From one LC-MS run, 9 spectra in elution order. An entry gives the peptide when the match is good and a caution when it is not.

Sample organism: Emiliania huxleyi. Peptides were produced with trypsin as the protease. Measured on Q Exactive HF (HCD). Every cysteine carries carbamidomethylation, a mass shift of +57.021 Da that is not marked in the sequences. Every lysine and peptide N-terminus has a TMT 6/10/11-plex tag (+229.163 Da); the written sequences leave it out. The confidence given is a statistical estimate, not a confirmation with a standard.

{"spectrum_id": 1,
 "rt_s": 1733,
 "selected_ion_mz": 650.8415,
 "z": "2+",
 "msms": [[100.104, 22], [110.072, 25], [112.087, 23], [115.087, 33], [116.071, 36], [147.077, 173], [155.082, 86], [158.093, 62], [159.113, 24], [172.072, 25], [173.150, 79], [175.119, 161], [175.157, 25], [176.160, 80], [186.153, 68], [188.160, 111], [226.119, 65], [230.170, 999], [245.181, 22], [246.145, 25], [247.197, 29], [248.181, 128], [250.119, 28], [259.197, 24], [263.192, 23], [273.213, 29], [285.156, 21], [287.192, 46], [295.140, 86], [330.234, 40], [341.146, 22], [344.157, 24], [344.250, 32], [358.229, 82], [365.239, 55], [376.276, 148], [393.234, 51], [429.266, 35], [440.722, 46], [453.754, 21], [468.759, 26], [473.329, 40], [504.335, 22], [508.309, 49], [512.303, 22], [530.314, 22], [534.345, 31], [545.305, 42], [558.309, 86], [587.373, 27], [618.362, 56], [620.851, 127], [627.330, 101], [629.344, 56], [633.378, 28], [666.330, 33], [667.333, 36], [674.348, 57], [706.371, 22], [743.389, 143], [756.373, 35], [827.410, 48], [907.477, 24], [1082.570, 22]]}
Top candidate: GPQDEAIGER
Certainty: 85%
Mods: only the fixed ones
Explained intensity: 39%
Cleavages seen: 6 of 9
Precursor neutral mass: 1299.668 Da
Order not fixed by the main ion series: P2-Q3, I7-E9
Peak identities:
immonium R-NH3: 112.087
y1-NH3: 158.093
y1: 175.119
tag ion: 230.170
a1: 259.197
b1: 287.192
y3-NH3: 344.157
b3: 512.303
y5: 545.305
b4: 627.330
y6: 674.348
b5: 756.373
b6: 827.410

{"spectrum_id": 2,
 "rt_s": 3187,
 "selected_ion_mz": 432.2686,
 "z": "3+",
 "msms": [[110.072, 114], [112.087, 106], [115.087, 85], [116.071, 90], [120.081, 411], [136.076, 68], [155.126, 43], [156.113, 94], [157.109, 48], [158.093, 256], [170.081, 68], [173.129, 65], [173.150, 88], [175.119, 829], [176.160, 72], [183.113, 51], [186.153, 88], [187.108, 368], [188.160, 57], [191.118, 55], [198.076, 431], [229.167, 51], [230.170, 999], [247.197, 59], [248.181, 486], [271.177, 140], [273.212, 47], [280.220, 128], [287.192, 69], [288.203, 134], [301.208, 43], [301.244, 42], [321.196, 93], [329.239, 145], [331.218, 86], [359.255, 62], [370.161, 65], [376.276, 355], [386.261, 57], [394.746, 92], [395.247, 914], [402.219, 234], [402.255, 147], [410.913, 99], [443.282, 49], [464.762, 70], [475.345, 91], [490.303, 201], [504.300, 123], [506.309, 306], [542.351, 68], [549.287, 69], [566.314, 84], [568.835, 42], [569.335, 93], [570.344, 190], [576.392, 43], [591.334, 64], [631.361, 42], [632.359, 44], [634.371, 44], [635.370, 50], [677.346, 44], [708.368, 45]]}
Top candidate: KSDAFLR
Certainty: 55%
Precursor neutral mass: 1293.784 Da
Peak identities:
immonium R-NH3: 112.087
immonium F: 120.081
y1-H2O: 157.109
y1-NH3: 158.093
y1: 175.119
tag ion: 230.170
y2-NH3: 271.177
y2: 288.203
b3^2+: 395.247
b5^2+: 504.300
y4: 506.309
y6: 708.368

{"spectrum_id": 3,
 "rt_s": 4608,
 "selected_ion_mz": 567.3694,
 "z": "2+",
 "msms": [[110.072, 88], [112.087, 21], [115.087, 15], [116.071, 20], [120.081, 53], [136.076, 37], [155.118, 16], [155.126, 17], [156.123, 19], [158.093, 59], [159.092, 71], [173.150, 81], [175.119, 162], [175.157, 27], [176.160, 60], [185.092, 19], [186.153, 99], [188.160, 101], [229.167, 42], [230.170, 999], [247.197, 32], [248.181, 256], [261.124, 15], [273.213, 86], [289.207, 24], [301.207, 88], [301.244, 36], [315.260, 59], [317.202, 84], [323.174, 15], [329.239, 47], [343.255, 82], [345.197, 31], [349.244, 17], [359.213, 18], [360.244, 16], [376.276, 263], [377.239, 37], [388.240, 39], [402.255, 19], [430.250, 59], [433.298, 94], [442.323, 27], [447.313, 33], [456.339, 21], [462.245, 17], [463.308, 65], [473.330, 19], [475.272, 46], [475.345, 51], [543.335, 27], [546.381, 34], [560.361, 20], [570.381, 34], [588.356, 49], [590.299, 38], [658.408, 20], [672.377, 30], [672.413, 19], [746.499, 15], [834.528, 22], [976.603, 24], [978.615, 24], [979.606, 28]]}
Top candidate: SASLIGK
Certainty: 75%
Precursor neutral mass: 1132.724 Da
Peak identities:
tag ion: 230.170
a1: 289.207
b1: 317.202
a2: 360.244
y1: 376.276
b2: 388.240
y2: 433.298
b3: 475.272
y3: 546.381
a4: 560.361
b4: 588.356
y5: 746.499

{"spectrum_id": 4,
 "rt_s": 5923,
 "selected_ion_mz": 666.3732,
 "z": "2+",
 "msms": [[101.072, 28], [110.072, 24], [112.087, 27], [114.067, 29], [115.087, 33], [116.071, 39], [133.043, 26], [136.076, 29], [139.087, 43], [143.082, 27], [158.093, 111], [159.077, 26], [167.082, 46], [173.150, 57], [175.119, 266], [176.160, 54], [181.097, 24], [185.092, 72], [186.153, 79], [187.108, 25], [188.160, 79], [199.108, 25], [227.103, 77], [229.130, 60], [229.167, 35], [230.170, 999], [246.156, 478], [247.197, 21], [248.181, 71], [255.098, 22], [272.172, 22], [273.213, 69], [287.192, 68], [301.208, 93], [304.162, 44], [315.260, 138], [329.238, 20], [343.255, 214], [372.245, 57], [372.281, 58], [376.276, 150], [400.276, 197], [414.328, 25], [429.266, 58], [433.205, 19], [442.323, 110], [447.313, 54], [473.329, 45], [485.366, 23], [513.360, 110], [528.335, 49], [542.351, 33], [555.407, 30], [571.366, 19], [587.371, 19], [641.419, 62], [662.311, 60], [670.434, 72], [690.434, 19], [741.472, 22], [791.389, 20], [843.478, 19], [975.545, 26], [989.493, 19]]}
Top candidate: IVIDATEDAR
Certainty: 90%
Mods: only the fixed ones
Explained intensity: 53%
Cleavages seen: 7 of 9
Precursor neutral mass: 1330.732 Da
Order not fixed by the main ion series: T6-D8
Peak identities:
immonium R-NH3: 112.087
y1-NH3: 158.093
y1: 175.119
y2-NH3: 229.130
tag ion: 230.170
y2: 246.156
a1: 315.260
b1: 343.255
a2: 414.328
b2: 442.323
b3: 555.407
y6: 662.311
b4: 670.434
b5: 741.472
y9: 989.493

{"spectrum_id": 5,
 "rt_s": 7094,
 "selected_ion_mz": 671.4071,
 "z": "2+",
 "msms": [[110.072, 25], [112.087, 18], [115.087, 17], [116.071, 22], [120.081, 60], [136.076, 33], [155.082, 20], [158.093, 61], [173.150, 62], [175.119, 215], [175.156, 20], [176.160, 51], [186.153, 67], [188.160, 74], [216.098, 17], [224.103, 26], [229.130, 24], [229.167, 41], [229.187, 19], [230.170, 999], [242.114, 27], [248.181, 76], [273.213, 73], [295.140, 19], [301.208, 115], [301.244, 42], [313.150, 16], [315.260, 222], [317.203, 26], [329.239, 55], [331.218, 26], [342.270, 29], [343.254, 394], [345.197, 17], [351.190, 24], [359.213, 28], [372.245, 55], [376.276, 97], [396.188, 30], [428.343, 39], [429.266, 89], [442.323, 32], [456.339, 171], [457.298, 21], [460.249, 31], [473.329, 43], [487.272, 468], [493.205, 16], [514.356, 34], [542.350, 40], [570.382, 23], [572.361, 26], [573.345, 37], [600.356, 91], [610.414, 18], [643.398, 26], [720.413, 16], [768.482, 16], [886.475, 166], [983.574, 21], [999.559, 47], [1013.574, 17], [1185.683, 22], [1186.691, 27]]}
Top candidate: LLPGSATNLAR
Certainty: 85%
Mods: only the fixed ones
Explained intensity: 52%
Cleavages seen: 6 of 10
Precursor neutral mass: 1340.800 Da
Order not fixed by the main ion series: P3-G4, S5-A6, T7-N8, L9-A10
Peak identities:
immonium R-NH3: 112.087
y1-NH3: 158.093
y1: 175.119
int(GSA): 216.098
int(PGS-H2O): 224.103
y2-NH3: 229.130
tag ion: 230.170
int(PGS): 242.114
int(PGSA): 313.150
a1: 315.260
b1: 343.254
a2: 428.343
b2: 456.339
b4: 610.414
b6: 768.482
y9: 886.475
b8: 983.574
y10: 999.559

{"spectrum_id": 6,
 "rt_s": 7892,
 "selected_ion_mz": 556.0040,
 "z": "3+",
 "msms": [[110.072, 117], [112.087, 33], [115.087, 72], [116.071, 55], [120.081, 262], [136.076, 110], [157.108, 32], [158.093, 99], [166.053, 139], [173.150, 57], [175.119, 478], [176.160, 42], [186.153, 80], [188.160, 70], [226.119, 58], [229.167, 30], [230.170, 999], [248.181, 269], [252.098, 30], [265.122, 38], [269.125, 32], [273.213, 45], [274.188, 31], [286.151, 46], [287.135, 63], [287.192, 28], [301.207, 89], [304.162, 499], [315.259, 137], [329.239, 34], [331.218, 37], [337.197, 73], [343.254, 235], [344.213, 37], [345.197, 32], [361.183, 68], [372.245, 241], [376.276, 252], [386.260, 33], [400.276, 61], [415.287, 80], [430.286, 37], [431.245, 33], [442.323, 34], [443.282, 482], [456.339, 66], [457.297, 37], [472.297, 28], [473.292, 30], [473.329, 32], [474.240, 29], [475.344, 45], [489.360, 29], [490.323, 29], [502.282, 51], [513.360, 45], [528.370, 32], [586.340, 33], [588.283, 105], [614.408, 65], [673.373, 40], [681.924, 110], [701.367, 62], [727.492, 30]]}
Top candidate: LLGTLYKDER
Certainty: 95%
Mods: only the fixed ones
Explained intensity: 45%
Cleavages seen: 7 of 9
Protein: COP9 signalosome complex subunit 4 (EMIHUDRAFT_415737, R1ELX6)
Precursor neutral mass: 1664.990 Da
Order not fixed by the main ion series: Y6-D8
Peak identities:
immonium R-NH3: 112.087
immonium Y: 136.076
y1-H2O: 157.108
y1-NH3: 158.093
y1: 175.119
tag ion: 230.170
y2-H2O: 286.151
y2-NH3: 287.135
y2: 304.162
a1: 315.259
b1: 343.254
b2: 456.339
b3: 513.360
b4: 614.408
b8^2+: 681.924
b5: 727.492

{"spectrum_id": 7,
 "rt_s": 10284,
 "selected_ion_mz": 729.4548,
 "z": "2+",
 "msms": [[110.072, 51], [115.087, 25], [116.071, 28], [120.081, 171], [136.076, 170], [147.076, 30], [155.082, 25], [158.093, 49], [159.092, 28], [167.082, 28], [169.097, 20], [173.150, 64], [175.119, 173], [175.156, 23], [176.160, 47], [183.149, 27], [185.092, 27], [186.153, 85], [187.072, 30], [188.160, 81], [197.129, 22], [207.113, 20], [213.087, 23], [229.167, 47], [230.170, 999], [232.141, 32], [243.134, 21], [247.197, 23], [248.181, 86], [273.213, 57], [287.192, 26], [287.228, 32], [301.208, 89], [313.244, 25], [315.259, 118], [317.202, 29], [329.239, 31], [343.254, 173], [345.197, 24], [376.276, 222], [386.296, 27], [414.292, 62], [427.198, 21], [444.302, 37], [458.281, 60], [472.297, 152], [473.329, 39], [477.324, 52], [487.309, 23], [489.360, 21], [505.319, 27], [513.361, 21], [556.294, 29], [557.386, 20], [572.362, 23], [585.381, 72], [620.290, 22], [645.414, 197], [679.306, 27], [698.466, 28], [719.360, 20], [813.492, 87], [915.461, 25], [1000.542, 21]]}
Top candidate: LELLDPATK
Certainty: 90%
Mods: only the fixed ones
Explained intensity: 49%
Cleavages seen: 7 of 8
Precursor neutral mass: 1456.895 Da
Order not fixed by the main ion series: P6-A7
Peak identities:
tag ion: 230.170
a1: 315.259
b1: 343.254
y1: 376.276
a2: 444.302
b2: 472.297
y2: 477.324
a3: 557.386
b3: 585.381
y4: 645.414
b4: 698.466
b5: 813.492

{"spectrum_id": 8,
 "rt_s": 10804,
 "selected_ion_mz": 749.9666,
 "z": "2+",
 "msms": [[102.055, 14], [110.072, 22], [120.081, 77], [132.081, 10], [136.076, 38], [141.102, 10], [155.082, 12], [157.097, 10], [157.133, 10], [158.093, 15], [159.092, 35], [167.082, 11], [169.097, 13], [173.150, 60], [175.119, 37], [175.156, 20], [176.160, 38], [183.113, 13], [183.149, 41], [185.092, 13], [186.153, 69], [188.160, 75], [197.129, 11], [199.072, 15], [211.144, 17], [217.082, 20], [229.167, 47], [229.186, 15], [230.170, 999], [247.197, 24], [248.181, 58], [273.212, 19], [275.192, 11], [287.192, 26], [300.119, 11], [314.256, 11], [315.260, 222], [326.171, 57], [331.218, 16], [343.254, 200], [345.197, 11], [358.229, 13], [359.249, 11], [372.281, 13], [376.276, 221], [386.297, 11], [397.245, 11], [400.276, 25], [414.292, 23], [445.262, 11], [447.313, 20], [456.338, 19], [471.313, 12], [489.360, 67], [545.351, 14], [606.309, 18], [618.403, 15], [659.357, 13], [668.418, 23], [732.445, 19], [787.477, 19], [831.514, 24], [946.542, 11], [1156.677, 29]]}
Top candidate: IPLDVNELK
Certainty: 95%
Mods: only the fixed ones
Explained intensity: 62%
Cleavages seen: 7 of 8
Protein: cysteine desulfurase (EMIHUDRAFT_417393, R1FWN8)
Precursor neutral mass: 1497.919 Da
Order not fixed by the main ion series: P2-L3
Peak identities:
immonium E: 102.055
tag ion: 230.170
a1: 315.260
int(PLD): 326.171
b1: 343.254
y1-NH3: 359.249
y1: 376.276
y2: 489.360
y3: 618.403
b4: 668.418
y4: 732.445
y5: 831.514
y6: 946.542
y8: 1156.677

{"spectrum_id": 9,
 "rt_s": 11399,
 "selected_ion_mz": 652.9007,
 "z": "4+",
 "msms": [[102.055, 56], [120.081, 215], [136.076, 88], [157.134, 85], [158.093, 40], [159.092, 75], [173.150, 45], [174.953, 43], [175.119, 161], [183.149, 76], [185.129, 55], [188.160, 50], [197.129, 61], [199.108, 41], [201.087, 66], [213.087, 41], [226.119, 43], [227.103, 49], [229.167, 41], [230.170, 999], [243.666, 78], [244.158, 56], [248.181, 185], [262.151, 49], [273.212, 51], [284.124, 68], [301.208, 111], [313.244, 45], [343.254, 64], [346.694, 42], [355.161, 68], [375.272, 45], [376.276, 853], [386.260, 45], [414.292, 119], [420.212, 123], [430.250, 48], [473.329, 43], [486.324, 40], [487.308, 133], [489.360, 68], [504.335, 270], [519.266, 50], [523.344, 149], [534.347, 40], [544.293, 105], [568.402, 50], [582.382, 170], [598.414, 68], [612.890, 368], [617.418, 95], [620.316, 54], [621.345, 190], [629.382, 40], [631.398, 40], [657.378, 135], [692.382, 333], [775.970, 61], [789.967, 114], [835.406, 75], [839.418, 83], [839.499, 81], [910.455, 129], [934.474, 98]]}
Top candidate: unidentified
Precursor neutral mass: 2607.574 Da